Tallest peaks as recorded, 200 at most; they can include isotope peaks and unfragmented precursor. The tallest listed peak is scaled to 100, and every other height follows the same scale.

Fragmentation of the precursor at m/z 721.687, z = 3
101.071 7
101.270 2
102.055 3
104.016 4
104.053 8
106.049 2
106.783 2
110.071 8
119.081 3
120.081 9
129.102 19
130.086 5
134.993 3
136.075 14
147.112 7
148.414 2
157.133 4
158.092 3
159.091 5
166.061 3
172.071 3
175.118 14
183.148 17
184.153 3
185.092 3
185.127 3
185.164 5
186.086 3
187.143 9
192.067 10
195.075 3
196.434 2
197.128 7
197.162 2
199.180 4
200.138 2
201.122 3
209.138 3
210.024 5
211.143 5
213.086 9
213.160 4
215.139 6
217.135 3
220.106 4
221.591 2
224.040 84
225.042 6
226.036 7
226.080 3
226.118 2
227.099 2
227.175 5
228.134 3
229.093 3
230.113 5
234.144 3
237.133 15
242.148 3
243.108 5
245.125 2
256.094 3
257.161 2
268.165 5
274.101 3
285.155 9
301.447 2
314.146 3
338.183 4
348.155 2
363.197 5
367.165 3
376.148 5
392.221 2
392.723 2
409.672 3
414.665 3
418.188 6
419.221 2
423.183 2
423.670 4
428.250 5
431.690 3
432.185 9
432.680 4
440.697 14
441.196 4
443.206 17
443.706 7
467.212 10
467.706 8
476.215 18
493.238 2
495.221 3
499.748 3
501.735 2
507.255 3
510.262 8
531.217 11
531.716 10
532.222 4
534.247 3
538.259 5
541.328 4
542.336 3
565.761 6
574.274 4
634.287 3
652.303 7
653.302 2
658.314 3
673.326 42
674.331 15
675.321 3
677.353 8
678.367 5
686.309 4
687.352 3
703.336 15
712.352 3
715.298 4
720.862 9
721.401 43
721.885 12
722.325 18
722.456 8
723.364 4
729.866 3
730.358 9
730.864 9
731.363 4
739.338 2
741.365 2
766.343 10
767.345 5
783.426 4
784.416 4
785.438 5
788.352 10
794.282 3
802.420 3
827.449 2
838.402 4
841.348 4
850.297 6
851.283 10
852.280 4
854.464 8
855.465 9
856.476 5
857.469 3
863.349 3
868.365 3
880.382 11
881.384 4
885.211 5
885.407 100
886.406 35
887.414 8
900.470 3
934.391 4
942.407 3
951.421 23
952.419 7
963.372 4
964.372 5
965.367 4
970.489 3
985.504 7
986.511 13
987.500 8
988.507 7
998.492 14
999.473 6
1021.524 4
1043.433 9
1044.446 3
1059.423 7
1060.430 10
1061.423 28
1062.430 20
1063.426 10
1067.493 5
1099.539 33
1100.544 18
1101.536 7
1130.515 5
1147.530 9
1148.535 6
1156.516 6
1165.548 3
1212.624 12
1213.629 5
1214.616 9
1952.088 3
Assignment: VHTEANNNALTLPDYFTSR, probability 0.99
Calculated mass: 2162.0392 Da
Explained intensity: 45%
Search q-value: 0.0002
Neutral mass: 2162.039 Da
Stretches of unproven order: V1-H2, E4-A5, T17-S18
Marked peaks: 175.118: y1+, 363.197: y3+, 510.262: y4+, 673.326: y5+, 788.352: y6+, 885.407: y7+, 443.206: y7++, 998.492: y8+, 499.748: y8++, 1099.539: y9+, 1212.624: y10+, 237.133: b2+, 338.183: b3+, 538.259: b5+, 652.303: b6+, 766.343: b7+, 880.382: b8+, 440.697: b8++, 951.421: b9+, 476.215: b9++, 1165.548: b11+, 158.092: y1-NH3+, 245.125: y2-NH3+, 493.238: y4-NH3+, 634.287: b6-H2O+, 863.349: b8-NH3+, 431.690: b8-H2O++, 432.185: b8-NH3++, 934.391: b9-NH3+, 467.212: b9-H2O++, 467.706: b9-NH3++, 1147.530: b11-H2O+, 574.274: b11-H2O++, 209.138: a2+, 157.133: int AL-CO, 183.148: int LP-CO, 185.092: int PD-CO, 185.127: int AL, 186.086: int AN, 187.143: int LT-CO, 197.128: int LT-H2O, 211.143: int LP, 213.086: int PD, 215.139: int LT, 229.093: int NN, 376.148: int PDY, 102.055: imm(E), 110.071: imm(H), 120.081: imm(F), 136.075: imm(Y), 184.153: int LP-CO isotope, 441.196: b8++ isotope, 443.706: y7++ isotope, 653.302: b6+ isotope, 674.331: y5+ isotope, 767.345: b7+ isotope, 881.384: b8+ isotope, 886.406: y7+ isotope, 887.414: y7+ 2nd isotope, 952.419: b9+ isotope, 1100.544: y9+ isotope, 1148.535: b11-H2O+ isotope, 1213.629: y10+ isotope

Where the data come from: Enzyme: trypsin. Spectrometer: Q Exactive HF.